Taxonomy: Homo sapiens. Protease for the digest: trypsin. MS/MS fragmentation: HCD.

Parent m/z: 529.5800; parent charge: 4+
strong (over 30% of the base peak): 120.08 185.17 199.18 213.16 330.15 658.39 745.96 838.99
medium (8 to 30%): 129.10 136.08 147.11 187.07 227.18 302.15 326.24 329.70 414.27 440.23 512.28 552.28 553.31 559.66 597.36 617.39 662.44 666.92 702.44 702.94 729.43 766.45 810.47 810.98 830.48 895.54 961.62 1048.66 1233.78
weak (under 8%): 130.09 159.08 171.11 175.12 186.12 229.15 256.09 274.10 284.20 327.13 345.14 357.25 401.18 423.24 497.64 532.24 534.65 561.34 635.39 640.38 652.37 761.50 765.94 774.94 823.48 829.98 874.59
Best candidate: LVLLGESAVGKSSLVLRFVK, probability 99%
Modifications: none; Calculated monoisotopic mass: 2114.2827 Da; Mass error: +3.9 ppm; Explained intensity: 69%; Backbone bonds with an ion: 14 of 19; Order not shown by the fragments: L1-V2, G10-K11, L16-V19
Explained peaks: 120.08 F immonium, 129.10 y1-H2O, 130.09 y1-NH3, 147.11 y1, 159.08 SA internal, 171.11 LG internal, 185.17 a2, 186.12 GK internal, 187.07 GE internal, 199.18 LL-CO internal, 213.16 b2, 227.18 LL internal, 229.15 y2-NH3, 256.09 GES-H2O internal, 274.10 GES internal, 284.20 LLG internal, 326.24 b3, 345.14 GESA internal, 497.64 y14 3+, 559.66 y16 3+, 597.36 y17 3+, 617.39 y11 2+, 662.44 y5, 666.92 y12 2+, 702.44 y13 2+, 702.94 y13 2+ 13C, 745.96 y14 2+, 761.50 y6, 810.47 y15 2+, 810.98 y15 2+ 13C, 829.98 y16-H2O 2+, 830.48 y16-NH3 2+, 838.99 y16 2+, 874.59 y7, 895.54 y17 2+, 961.62 y8, 1048.66 y9, 1233.78 y11